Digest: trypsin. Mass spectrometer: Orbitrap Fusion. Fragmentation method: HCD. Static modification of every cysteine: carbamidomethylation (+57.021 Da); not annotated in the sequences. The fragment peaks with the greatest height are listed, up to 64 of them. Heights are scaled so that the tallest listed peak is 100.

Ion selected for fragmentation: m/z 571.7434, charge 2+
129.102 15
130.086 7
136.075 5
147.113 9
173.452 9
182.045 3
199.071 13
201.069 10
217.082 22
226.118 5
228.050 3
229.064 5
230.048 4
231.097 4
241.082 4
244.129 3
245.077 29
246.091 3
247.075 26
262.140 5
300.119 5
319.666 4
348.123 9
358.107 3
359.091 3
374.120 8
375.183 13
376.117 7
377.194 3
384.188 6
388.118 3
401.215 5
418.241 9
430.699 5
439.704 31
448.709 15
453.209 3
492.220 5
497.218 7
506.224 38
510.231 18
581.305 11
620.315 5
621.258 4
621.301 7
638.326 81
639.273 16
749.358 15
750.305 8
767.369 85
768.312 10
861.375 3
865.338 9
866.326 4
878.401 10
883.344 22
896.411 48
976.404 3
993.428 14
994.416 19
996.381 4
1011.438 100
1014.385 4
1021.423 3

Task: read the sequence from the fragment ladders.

Precursor m/z 571.7434 at 2+ works out to 1141.472 Da neutral mass.

Series: y; read from: C-terminus; start: water plus a proton (19.018):
y1 147.113: +128.095 = K
y2 262.140: +115.027 = D
y3 418.241: +156.101 = R
y4 581.305: +163.064 = Y
y5 638.326: +57.021 = G
y6 767.369: +129.043 = E
y7 896.411: +129.042 = E
y8 1011.438: +115.027 = tentatively D
Difference between MH+ and the last y ion: 131.04 = M

b ladder from the N-terminus, baseline proton = 1.007:
b2 247.075: +246.068 = possibly D + M
b3 376.117: +129.042 = E
b ion 996.381: +620.264 = a gap, left open
Mass difference, last b ion to MH+ minus H2O: 128.09 = K

Combined: M<gap 115.027>EEGYRDK. These steps give only the mass of each gap.

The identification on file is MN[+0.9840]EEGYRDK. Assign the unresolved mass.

The gap of 115.027 is N[+0.9840], calculated 115.027.
The peptide's calculated mass is 1141.471 Da.

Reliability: confident, 99%
Annotation: 129.10 = y1-H2O, 130.09 = y1-NH3, 136.08 = immonium Y, 147.11 = y1, 217.08 = internal-N[+0.9840]E-CO, 229.06 = b2-H2O, 230.05 = b2-NH3, 244.13 = y2-H2O, 245.08 = internal-N[+0.9840]E, 247.08 = b2, 262.14 = y2, 319.67 = y5++, 348.12 = a3, 358.11 = b3-H2O, 359.09 = b3-NH3, 374.12 = internal-N[+0.9840]EE, 375.18 = y6-H2O++, 376.12 = b3, 377.19 = internal-GYR, 384.19 = y6++, 401.22 = y3-NH3, 418.24 = y3, 439.70 = y7-H2O++, 448.71 = y7++, 492.22 = internal-GYRD, 497.22 = y8-H2O++, 506.22 = y8++, 581.31 = y4, 620.32 = y5-H2O, 621.30 = y5-NH3, 638.33 = y5, 749.36 = y6-H2O, 767.37 = y6, 878.40 = y7-H2O, 896.41 = y7, 993.43 = y8-H2O, 994.42 = y8-NH3, 996.38 = b8, 1011.44 = y8